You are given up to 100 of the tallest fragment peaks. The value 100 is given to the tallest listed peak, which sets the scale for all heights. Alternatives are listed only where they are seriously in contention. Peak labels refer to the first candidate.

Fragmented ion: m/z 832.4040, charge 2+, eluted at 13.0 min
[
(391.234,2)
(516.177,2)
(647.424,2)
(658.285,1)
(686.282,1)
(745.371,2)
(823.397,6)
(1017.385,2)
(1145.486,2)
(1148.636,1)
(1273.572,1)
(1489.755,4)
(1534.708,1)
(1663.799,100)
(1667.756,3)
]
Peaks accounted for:
- 391.23: y3 +PFK
- 647.42: y5 +KK
- 1148.64: y10
- 1489.76: y13 +PED
- 516.18: b4
- 686.28: b6 +GL
- 1017.39: b9 +SED
- 1145.49: b10 +K
- 1273.57: b11 +K
- 658.29: a6
- 823.40: precursor-H2O++
- 1663.80: precursor
Shortlist:
1. [Carbamyl]-MPEDGLSEDKKPFK, 0.35
Neutral mass: 1662.793 Da

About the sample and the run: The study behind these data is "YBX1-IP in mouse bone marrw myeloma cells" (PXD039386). Taxonomy: Mus musculus. Digestion was done with trypsin. The instrument was Q Exactive HF, and the fragmentation method was CID.